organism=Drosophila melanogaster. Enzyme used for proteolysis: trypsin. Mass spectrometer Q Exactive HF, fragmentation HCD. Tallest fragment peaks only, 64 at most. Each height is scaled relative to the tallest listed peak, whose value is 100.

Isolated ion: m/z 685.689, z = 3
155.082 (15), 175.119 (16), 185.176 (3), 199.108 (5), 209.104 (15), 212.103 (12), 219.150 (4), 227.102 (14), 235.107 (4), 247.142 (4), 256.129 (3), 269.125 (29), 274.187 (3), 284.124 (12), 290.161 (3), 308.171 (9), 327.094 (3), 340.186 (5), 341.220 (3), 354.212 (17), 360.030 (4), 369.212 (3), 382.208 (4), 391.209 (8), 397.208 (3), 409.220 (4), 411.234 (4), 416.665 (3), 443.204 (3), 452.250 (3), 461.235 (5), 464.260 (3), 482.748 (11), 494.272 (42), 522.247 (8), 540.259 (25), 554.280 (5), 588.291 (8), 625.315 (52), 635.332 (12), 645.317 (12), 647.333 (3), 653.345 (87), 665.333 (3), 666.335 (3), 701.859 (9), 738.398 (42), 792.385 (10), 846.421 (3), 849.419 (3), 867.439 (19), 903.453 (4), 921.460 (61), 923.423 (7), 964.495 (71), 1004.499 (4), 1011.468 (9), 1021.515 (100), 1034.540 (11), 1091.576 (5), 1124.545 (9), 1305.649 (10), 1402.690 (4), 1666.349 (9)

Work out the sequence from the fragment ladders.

The precursor's neutral mass is 2054.045 Da, given m/z 685.689 and charge 3+.

With water plus a proton (19.018) as the starting point, the y ladder from the C-terminus reads:
y1 175.119: +156.101 = R
y2 274.187: +99.068 = V
y4 494.272: +220.085 = a gap that may be G + Y (this step gives no order)
y5 625.315: +131.043 = M
y6 738.398: +113.083 = L/I
y7 867.439: +129.041 = E
y8 964.495: +97.056 = P
y9 1021.515: +57.020 = G
y(n) 1305.649: +284.134 = a gap that may be F + H (this step gives no order)
End of the y ladder to MH+: 749.40 = a gap (residues unknown)

b series, N-terminal end first, starting from the mass of a proton (1.007):
b2 209.104: +208.097 = a gap that may be A + H (this step gives no order)
b3 308.171: +99.067 = V
b4 409.220: +101.049 = T
b5 540.259: +131.039 = M
b6 653.345: +113.086 = L/I
b(n) 921.460: +268.115 = a gap that may be H + M (this step gives no order)
b(n) 1034.540: +113.080 = L/I
b(n) 1091.576: +57.036 = G

b 653.345 plus y 1305.649 differs from the neutral mass plus two protons by 97.07 = P
b 921.460 plus y 1305.649 differs from the neutral mass plus two protons by 171.05 = a gap that may be G + N (this step gives no order)

So far the sequence reads <gap 208.097>VTMLP<gap 171.05>LGPELM<gap 220.085>VR, with masses in place of the unread parts. Mass does not tell L from I, so L stands for either.

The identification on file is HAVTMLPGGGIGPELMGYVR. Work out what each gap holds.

208.097: HA, 208.096 by calculation
171.05: GGG, 171.064 by calculation
220.085: GY, 220.085 by calculation
Peptide mass: 2054.044 Da (calculated).

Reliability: high, 99%
Annotation:
175.119: y_1
274.187: y_2
494.272: y_4
625.315: y_5
738.398: y_6
867.439: y_7
964.495: y_8
482.748: y_8^2+
1021.515: y_9
1305.649: y_13
701.859: y_14^2+
209.104: b_2
308.171: b_3
409.220: b_4
540.259: b_5
653.345: b_6
921.460: b_10
461.235: b_10^2+
1034.540: b_11
1091.576: b_12
849.419: y_7-H2O
1004.499: y_9-NH3
290.161: b_3-H2O
391.209: b_4-H2O
522.247: b_5-H2O
635.332: b_6-H2O
846.421: b_9-H2O
903.453: b_10-H2O
155.082: internal PG
199.108: internal PE-CO
212.103: internal PGG
227.102: internal PE
269.125: internal PGGG
284.124: internal GPE
340.186: internal PEL
382.208: internal PGGGI
397.208: internal IGPE